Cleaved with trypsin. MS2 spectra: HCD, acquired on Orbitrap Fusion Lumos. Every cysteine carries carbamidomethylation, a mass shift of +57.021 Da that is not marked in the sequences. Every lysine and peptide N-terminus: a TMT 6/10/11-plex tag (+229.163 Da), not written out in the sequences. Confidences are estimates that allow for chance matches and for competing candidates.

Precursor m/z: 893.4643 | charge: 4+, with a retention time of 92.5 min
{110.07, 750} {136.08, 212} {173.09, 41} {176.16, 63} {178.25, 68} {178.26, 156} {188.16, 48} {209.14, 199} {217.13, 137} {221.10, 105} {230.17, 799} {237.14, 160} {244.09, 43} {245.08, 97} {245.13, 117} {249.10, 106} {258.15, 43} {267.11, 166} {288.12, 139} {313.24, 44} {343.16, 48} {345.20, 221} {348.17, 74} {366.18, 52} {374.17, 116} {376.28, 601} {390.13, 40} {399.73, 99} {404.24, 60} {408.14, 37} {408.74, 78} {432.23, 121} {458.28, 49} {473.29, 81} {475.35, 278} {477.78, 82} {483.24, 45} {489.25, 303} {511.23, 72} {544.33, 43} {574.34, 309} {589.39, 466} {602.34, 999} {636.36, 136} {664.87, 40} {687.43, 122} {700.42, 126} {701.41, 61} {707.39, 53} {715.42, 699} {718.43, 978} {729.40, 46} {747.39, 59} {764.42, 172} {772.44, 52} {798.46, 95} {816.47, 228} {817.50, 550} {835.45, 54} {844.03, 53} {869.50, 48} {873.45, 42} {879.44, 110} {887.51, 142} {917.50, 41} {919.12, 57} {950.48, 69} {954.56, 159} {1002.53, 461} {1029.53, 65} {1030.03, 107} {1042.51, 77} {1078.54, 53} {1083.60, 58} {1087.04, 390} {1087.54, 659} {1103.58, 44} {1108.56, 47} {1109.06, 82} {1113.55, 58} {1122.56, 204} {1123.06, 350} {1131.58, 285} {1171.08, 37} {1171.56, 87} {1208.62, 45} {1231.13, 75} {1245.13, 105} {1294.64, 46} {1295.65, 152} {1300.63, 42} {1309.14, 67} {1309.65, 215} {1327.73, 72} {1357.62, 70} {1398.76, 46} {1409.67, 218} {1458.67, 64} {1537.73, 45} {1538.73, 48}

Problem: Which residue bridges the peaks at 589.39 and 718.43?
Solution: Observed difference: 129.04. Matching residue: glutamate (E). Residue mass: 129.04.

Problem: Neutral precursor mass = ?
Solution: 3569.828 Da, i.e. (m/z − 1.00728) × 4.

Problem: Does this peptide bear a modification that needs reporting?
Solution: No, none.

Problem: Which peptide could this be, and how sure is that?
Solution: DSGLITADEYDQYKDAPFEHVENVK, 0.99

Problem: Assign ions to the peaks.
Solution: 376.28 is y1, 475.35 is y2, 589.39 is y3, 718.43 is y4, 817.50 is y5, 954.56 is y6, 477.78 is y6^2, 1083.60 is y7, 1327.73 is y9, 1398.76 is y10, 345.20 is b1, 432.23 is b2, 489.25 is b3, 602.34 is b4, 715.42 is b5, 816.47 is b6, 887.51 is b7, 1002.53 is b8, 1131.58 is b9, 1294.64 is b10, 1409.67 is b11, 1537.73 is b12, 1029.53 is b14^2, 1087.04 is b15^2, 1122.56 is b16^2, 1171.08 is b17^2, 1309.14 is b19^2, 700.42 is y4-18, 701.41 is y4-17, 798.46 is b6-18, 869.50 is b7-18, 1078.54 is b15-17^2, 1300.63 is b19-17^2, 404.24 is a2, 574.34 is a4, 687.43 is a5, 1103.58 is a9, 173.09 is int TA, 209.14 is int HV-28, 217.13 is int PF-28, 237.14 is int HV, 244.09 is int DQ, 245.08 is int DE, 245.13 is int PF, 249.10 is int EH-18, 258.15 is int SGL, 267.11 is int EH, 288.12 is int TAD, 343.16 is int VEN, 348.17 is int EHV-18, 366.18 is int EHV, 374.17 is int PFE, 390.13 is int DEY-18, 408.14 is int DEY, 473.29 is int KD, 511.23 is int PFEH, 544.33 is int KDA, 636.36 is int YKD, 707.39 is int YKDA, 764.42 is int DQYK, 110.07 is immonium H, 136.08 is immonium Y, 230.17 is intact tag, 1030.03 is b14^2 M+1, 1087.54 is b15^2 M+1, 1123.06 is b16^2 M+1, 1538.73 is b12 M+1

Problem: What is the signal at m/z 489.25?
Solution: The signal at m/z 489.25 is annotated b3: the first 3 residues (DSG), charge 1+.